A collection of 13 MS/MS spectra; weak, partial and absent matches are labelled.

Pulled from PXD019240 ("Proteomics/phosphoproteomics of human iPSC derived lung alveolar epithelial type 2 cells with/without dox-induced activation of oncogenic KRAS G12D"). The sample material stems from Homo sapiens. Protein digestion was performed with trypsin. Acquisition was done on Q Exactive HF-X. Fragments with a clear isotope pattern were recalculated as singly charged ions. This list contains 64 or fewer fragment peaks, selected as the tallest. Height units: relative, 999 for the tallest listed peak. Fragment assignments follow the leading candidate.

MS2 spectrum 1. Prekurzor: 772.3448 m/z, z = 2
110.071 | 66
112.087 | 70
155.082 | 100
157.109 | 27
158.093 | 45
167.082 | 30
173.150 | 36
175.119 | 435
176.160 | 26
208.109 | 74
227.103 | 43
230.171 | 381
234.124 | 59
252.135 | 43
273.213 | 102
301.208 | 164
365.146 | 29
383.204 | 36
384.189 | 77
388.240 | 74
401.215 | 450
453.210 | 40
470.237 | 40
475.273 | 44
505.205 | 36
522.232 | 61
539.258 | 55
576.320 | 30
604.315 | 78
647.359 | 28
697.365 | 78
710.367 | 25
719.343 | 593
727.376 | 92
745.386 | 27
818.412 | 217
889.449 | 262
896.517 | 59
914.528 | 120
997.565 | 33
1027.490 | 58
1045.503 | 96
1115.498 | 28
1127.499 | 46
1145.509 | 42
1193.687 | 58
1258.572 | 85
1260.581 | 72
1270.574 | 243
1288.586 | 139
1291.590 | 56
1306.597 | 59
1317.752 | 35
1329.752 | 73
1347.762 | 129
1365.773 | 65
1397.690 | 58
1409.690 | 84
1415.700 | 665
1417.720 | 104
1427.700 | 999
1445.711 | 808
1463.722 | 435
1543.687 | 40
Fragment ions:
175.119,y1 +R
401.215,y3 +PE
301.208,b1 +(+229.16)-A
388.240,b2 +S
475.273,b3 +S
604.315,b4 +E
719.343,b5 +D
818.412,b6 +V
889.449,b7 +A
157.109,y1-18
158.093,y1-17
383.204,y3-18
384.189,y3-17
470.237,y4-98
727.376,y7-98
1145.509,y11-98
1045.503,b9-98
273.213,a1
576.320,a4
1543.687,parent
112.087,imm. R-17
230.171,cleaved tag
Leading candidate: (+229.16)-ASSEDVASS(+79.97)PER
Confidence in the match: fairly high, 95%
Theoretical neutral mass: 1542.6766 Da; Intensity explained: 39%

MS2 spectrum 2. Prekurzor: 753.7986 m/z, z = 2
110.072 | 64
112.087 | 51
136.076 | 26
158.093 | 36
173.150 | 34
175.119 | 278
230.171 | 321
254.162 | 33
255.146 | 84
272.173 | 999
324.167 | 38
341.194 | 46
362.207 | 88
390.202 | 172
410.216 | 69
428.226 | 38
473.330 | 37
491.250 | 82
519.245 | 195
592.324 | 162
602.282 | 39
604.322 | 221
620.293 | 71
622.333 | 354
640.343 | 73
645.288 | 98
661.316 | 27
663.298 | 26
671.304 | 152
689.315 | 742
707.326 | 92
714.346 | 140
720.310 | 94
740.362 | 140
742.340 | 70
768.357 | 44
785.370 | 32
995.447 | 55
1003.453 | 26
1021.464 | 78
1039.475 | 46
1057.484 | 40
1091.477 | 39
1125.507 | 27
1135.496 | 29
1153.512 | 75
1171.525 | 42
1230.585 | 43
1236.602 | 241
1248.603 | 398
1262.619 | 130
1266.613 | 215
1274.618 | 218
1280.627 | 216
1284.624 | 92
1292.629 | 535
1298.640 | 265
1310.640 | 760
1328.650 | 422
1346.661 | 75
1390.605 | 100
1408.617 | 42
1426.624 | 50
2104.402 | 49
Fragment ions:
175.119,y1 +R
272.173,y2 +P
720.310,y6
390.202,b1 +(+229.16)-C(+57.02)
519.245,b2 +E
620.293,b3 +T
158.093,y1-17
254.162,y2-18
255.146,y2-17
341.194,y3-98
428.226,y4-98
622.333,y6-98
602.282,b3-18
689.315,b4-98
362.207,a1
491.250,a2
112.087,imm. R-17
230.171,cleaved tag
Leading candidate: (+229.16)-C(+57.02)ETS(+79.97)PPSS(+79.97)PR
Confidence in the match: high, 98%
Theoretical neutral mass: 1505.5826 Da; Intensity explained: 39%

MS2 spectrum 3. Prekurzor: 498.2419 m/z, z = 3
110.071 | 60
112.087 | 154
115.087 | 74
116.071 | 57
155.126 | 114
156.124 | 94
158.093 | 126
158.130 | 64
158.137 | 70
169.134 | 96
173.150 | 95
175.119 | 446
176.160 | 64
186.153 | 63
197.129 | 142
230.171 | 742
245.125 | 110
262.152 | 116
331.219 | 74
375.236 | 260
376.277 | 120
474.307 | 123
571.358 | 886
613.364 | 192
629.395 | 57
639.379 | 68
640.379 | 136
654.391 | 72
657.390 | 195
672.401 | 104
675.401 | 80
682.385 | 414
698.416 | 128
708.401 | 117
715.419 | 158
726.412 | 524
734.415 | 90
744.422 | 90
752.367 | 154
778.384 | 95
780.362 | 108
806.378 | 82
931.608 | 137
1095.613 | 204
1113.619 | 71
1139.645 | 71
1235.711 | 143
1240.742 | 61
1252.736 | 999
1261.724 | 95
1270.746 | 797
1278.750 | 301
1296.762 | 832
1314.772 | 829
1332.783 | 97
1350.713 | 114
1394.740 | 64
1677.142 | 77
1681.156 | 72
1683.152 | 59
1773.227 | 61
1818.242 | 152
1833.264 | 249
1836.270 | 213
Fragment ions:
175.119,y1 +R
262.152,y2 +S
375.236,y3 +L
474.307,y4 +V
571.358,y5 +P
331.219,b1 +(+229.16)-T
158.093,y1-17
245.125,y2-17
640.379,y6-98
657.390,b4-98
112.087,imm. R-17
230.171,cleaved tag
Leading candidate: (+229.16)-TT(+79.97)SRS(+79.97)PVLSR
Confidence in the match: low, 55%
Other contenders: (+229.16)-TTS(+79.97)RS(+79.97)PVLSR [very low, 35%]; (+229.16)-T(+79.97)TSRS(+79.97)PVLSR [very low, 5%]
The peaks do not settle the modification site.

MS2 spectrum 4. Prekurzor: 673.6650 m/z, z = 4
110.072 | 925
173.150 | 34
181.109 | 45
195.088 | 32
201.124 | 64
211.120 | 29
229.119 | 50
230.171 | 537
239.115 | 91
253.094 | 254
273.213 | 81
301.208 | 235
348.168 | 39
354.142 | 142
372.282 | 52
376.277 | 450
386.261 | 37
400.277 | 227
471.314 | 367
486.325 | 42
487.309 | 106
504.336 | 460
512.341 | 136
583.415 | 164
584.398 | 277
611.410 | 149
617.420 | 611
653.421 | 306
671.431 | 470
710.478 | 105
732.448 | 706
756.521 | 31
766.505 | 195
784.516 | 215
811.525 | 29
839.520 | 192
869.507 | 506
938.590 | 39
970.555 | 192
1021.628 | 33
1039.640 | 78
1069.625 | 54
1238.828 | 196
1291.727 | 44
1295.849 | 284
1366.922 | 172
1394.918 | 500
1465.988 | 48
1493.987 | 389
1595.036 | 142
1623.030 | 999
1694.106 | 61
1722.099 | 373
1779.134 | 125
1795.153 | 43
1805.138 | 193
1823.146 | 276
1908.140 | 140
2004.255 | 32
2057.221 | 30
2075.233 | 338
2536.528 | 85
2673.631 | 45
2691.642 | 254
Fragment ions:
376.277,y1 +K(+229.16)
504.336,y2 +Q
617.420,y3 +L
732.448,y4 +D
869.507,y5 +H
970.555,y6 +T
1069.625,y7 +V
1908.140,y13
301.208,b1 +(+229.16)-A
400.277,b2 +V
471.314,b3 +A
584.398,b4 +I
671.431,b5 +S
784.516,b6 +L
1238.828,b8 +PK(+229.16)
1295.849,b9 +G
1394.918,b10 +V
1493.987,b11 +V
1623.030,b12 +E
1722.099,b13 +V
1823.146,b14 +T
2075.233,b16 +HD
486.325,y2-18
487.309,y2-17
653.421,b5-18
766.505,b6-18
611.410,b8-17^2+
1805.138,b14-18
2057.221,b16-18
273.213,a1
372.282,a2
756.521,a6
1366.922,a10
1465.988,a11
1595.036,a12
1694.106,a13
1795.153,a14
2691.642,parent
201.124,int(IS)
211.120,int(TH-28)
229.119,int(VE)
239.115,int(TH)
253.094,int(HD)
354.142,int(THD)
512.341,int(PK(+229.16)G)
710.478,int(PK(+229.16)GVV)
839.520,int(PK(+229.16)GVVE)
110.072,imm. H
230.171,cleaved tag
Leading candidate: (+229.16)-AVAISLPK(+229.16)GVVEVTHDLQK(+229.16)
Confidence in the match: high, 99%
Theoretical neutral mass: 2690.6303 Da; Intensity explained: 94%

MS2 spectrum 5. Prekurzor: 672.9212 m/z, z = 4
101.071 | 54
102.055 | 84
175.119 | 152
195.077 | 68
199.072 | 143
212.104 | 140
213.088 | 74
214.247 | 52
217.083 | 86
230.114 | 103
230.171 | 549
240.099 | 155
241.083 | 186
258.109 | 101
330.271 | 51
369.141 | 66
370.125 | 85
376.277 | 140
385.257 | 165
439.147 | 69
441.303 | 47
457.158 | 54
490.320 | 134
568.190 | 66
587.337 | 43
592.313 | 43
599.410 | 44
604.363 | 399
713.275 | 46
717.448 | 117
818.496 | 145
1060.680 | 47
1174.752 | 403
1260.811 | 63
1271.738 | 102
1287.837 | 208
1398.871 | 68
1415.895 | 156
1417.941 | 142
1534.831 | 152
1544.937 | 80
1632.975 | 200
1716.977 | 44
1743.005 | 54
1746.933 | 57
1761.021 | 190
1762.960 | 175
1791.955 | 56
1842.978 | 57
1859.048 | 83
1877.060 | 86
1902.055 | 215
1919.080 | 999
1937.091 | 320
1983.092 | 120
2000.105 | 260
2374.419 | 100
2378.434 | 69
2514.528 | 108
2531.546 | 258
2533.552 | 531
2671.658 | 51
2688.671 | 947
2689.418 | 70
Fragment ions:
376.277,y1 +K(+229.16)
1060.680,y5
1417.941,y6 +K(+229.16)
1271.738,b7
2688.671,parent
102.055,imm. E
230.171,cleaved tag
Leading candidate: (+229.16)-NVK(+229.16)LNEDK(+229.16)PK(+229.16)ETK(+229.16)
Confidence in the match: fairly high, 90%
Theoretical neutral mass: 2687.6560 Da; Intensity explained: 20%

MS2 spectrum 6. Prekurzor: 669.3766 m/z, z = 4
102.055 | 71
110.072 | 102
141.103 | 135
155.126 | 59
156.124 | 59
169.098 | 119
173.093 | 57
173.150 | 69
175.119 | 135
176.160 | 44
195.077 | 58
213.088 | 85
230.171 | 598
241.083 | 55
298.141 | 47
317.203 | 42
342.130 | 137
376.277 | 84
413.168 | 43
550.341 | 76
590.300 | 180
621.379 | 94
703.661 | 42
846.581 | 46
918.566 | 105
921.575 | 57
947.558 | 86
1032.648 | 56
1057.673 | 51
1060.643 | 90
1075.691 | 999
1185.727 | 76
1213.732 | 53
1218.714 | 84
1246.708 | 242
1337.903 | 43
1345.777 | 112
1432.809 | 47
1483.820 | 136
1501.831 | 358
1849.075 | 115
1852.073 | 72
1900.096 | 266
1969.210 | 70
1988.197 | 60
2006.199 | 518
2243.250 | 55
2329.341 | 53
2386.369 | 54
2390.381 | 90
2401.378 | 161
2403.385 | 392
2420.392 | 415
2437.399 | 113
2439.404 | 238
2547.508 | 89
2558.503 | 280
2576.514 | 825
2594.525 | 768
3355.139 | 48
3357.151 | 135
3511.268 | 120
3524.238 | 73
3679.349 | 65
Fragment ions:
376.277,y1 +K(+229.16)
550.341,y3 +SS
621.379,y4 +A
1075.691,y6 +PK(+229.16)
317.203,b1 +(+229.16)-S
590.300,b4 +SAD
947.558,b5 +K(+229.16)
1060.643,b6 +I
1246.708,b8 +GE
1345.777,b9 +V
1432.809,b10 +S
1057.673,y6-18
1501.831,b11-98
1032.648,a6
1218.714,a8
102.055,imm. E
230.171,cleaved tag
Leading candidate: (+229.16)-SSADK(+229.16)IGEVSS(+79.97)PK(+229.16)ASSK(+229.16)
Confidence in the match: fairly high, 95%
Theoretical neutral mass: 2673.4762 Da; Intensity explained: 32%

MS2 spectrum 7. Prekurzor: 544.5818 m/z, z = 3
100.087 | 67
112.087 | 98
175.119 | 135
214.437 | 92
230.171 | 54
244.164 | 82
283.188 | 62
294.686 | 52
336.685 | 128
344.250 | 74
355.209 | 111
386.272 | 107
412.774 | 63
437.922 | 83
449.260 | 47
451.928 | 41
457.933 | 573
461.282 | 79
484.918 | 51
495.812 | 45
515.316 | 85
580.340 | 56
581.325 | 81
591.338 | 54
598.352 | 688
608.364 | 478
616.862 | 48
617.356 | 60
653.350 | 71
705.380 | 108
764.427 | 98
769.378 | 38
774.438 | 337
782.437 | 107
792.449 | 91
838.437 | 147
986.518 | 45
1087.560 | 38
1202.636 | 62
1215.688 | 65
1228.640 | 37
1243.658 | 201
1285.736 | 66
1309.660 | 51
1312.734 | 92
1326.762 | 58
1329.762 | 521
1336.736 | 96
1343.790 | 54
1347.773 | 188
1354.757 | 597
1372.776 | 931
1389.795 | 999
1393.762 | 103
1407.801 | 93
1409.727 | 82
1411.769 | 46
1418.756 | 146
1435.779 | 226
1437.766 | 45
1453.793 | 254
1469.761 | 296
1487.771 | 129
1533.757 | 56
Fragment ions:
175.119,y1 +R
336.685,y5^2+
386.272,b1 +(+229.16)-R
515.316,b2 +E
355.209,y3-64
608.364,y5-64
838.437,y7-98
598.352,b3-98
112.087,imm. R-17
230.171,cleaved tag
Leading candidate: (+229.16)-RET(+79.97)PS(+79.97)PRPM(+15.99)R
Confidence in the match: fairly high, 90%
Theoretical neutral mass: 1630.7255 Da; Intensity explained: 20%

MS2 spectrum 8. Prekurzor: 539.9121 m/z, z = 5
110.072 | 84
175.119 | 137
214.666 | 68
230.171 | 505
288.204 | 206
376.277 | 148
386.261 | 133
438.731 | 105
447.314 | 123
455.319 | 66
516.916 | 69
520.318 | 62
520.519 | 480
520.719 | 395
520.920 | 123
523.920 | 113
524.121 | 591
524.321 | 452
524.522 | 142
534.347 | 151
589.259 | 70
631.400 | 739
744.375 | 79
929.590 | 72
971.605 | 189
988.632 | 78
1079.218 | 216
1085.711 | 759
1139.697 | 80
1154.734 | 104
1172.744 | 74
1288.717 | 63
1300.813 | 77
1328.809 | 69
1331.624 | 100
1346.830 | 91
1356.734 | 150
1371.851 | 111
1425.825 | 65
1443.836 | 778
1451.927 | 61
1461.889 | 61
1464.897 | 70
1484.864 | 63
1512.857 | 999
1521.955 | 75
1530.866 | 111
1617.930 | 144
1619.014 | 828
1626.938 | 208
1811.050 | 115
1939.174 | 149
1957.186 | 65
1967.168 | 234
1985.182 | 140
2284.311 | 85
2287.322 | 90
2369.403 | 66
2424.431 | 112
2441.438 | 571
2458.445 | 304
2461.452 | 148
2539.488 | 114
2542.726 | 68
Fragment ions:
376.277,y1 +K(+229.16)
447.314,y2 +A
534.347,y3 +S
631.400,y4 +P
1085.711,y6 +PK(+229.16)
988.632,b5
1328.809,b9
1443.836,b10 +D
1154.734,y7-98
971.605,b5-17
1139.697,b7-17
1425.825,b10-18
1512.857,b11-98
1967.168,b13-98
1300.813,a9
520.318,parent-98^5+
230.171,cleaved tag
Leading candidate: (+229.16)-ASSK(+229.16)RPATADS(+79.97)PK(+229.16)PSAK(+229.16)
Confidence in the match: high, 98%
Theoretical neutral mass: 2694.5241 Da; Intensity explained: 40%

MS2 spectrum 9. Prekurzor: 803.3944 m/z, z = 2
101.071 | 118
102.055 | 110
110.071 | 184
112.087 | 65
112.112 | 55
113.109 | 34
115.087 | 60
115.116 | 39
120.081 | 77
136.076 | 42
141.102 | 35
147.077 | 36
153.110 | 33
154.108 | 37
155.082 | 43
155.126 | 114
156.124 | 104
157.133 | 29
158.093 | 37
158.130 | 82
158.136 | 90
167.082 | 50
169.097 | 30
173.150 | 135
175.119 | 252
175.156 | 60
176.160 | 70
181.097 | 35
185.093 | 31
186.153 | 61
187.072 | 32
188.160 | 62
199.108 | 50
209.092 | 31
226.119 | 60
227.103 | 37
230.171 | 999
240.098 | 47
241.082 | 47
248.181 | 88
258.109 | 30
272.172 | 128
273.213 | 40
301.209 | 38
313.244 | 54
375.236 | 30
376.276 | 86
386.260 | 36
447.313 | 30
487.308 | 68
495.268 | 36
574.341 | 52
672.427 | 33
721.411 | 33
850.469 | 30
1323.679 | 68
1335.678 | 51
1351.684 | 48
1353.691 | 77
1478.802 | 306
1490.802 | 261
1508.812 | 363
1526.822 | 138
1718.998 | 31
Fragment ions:
175.119,y1 +R
375.236,y3 +LS
487.308,b2 +(+42.01)-SK(+229.16)
574.341,b3 +S
721.411,b4 +F
158.093,y1-17
102.055,a1
101.071,imm. Q
112.087,imm. R-17
120.081,imm. F
230.171,cleaved tag
Leading candidate: (+42.01)-SK(+229.16)SFQQSS(+79.97)LSR
Confidence in the match: low, 45%
Other contenders: (+42.01)-SK(+229.16)SFQQS(+79.97)SLSR [low, 40%]; anything else [very low, 15%]
The peaks do not settle the modification site.

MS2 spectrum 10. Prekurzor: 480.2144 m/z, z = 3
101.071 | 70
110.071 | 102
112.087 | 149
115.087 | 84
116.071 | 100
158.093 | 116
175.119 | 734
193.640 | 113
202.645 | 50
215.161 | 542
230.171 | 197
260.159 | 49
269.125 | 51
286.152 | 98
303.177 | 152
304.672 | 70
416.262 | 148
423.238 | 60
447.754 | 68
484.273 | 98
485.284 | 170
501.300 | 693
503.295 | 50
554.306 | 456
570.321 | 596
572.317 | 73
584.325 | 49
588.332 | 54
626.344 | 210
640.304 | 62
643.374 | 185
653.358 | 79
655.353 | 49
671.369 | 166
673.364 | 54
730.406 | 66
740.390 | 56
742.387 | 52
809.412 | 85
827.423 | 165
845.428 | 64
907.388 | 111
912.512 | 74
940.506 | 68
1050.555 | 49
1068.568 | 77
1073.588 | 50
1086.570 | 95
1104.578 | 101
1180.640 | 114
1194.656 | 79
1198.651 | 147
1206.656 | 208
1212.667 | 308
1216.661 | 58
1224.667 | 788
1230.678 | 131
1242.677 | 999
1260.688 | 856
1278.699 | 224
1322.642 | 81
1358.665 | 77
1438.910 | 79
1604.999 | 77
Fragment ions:
175.119,y1 +R
303.177,y2 +Q
416.262,y3 +L
503.295,y4 +S
193.640,b1^2+ +(+229.16)-R
501.300,b2 +D
158.093,y1-17
286.152,y2-17
485.284,y4-18
572.317,y5-98
673.364,y6-98
484.273,b2-17
570.321,b3-98
671.369,b4-98
640.304,a3
101.071,imm. Q
112.087,imm. R-17
230.171,cleaved tag
Leading candidate: (+229.16)-RDS(+79.97)TS(+79.97)SLQR
Confidence in the match: very low, 35%
Other contenders: (+229.16)-RDST(+79.97)S(+79.97)SLQR [very low, 30%]; (+229.16)-RDS(+79.97)TSS(+79.97)LQR [very low, 15%]; (+229.16)-RDST(+79.97)SS(+79.97)LQR [very low, 10%]
The peaks do not settle the modification site.

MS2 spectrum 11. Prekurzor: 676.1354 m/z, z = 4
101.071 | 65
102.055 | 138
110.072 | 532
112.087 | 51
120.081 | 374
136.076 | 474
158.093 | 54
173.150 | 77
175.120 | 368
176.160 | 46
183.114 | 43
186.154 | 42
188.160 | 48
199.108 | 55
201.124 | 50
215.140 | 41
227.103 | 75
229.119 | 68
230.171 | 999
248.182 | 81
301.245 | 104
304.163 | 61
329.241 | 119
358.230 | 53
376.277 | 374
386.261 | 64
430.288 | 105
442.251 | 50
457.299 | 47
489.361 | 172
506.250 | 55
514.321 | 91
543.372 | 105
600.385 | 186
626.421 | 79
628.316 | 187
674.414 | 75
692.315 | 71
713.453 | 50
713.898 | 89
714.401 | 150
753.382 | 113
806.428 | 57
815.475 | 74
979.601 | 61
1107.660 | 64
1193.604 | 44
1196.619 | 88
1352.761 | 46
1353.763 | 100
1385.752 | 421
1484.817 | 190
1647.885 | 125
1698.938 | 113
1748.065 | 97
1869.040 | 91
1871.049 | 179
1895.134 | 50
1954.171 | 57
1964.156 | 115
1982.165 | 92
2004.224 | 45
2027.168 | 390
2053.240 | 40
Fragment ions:
376.277,y1 +K(+229.16)
489.361,y2 +I
626.421,y3 +H
713.453,y4 +S
979.601,b5
1385.752,b8 +YQD
1484.817,b9 +V
1647.885,b10 +Y
101.071,imm. Q
102.055,imm. E
110.072,imm. H
120.081,imm. F
136.076,imm. Y
230.171,cleaved tag
Leading candidate: (+229.16)-FTSGK(+229.16)YQDVYVELSHIK(+229.16)
Confidence in the match: high, 99%
Theoretical neutral mass: 2700.5095 Da; Intensity explained: 47%

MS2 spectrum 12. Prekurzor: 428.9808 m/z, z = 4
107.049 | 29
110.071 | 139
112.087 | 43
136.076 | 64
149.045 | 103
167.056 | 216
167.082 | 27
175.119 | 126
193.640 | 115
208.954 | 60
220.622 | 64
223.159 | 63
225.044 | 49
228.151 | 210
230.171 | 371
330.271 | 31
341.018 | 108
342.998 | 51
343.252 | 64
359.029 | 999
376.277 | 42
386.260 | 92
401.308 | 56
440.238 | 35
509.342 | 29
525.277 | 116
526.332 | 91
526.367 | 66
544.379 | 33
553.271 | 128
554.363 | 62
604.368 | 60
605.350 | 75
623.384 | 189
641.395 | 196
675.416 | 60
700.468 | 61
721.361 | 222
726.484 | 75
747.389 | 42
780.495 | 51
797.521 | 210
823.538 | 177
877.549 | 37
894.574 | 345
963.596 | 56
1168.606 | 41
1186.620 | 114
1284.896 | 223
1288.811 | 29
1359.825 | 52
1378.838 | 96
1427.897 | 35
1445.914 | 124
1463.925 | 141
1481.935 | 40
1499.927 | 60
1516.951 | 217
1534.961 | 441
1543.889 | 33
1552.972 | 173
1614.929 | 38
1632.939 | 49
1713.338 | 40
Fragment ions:
175.119,y1 +R
726.484,y4 +PPK(+229.16)
823.538,y5 +P
526.332,b3-98
112.087,imm. R-17
230.171,cleaved tag
Leading candidate: (+229.16)-ARS(+79.97)VS(+79.97)PPPK(+229.16)R
Confidence in the match: fairly high, 90%
Theoretical neutral mass: 1711.8942 Da; Intensity explained: 12%

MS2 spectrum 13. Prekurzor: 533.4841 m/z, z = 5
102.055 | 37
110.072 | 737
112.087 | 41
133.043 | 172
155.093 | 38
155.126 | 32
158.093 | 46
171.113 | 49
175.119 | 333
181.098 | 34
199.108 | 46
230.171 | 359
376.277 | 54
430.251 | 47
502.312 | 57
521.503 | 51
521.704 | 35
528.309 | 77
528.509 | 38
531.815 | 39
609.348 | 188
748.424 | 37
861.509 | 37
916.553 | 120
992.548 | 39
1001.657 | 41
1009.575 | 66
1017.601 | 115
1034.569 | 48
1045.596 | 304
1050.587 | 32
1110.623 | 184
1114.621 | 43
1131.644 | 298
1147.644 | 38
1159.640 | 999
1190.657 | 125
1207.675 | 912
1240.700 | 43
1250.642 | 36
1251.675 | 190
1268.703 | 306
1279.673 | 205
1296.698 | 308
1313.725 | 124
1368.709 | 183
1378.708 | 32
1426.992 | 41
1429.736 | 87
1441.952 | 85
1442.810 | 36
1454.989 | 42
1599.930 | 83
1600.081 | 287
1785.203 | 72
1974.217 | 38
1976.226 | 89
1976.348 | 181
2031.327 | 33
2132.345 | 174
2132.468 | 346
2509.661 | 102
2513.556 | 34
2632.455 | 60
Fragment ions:
175.119,y1 +R
609.348,y5
1009.575,y8 +MLR
1110.623,y9 +T
1207.675,y10 +P
430.251,b2 +(+229.16)-AE
916.553,b4 +EK(+229.16)
1045.596,b5 +E
1159.640,b6 +N
1296.698,b7 +H
158.093,y1-17
748.424,y6-17
861.509,y7-17
992.548,y8-17
1190.657,y10-17
1279.673,b7-17
1017.601,a5
1131.644,a6
1268.703,a7
171.113,int(PT-28)
181.098,int(PT-18)
199.108,int(PT)
102.055,imm. E
110.072,imm. H
112.087,imm. R-17
133.043,imm. C(cam)
230.171,cleaved tag
Leading candidate: (+229.16)-AEEK(+229.16)ENHC(+57.02)PTMLRPLSHR
Confidence in the match: high, 99%
Theoretical neutral mass: 2662.3838 Da; Intensity explained: 67%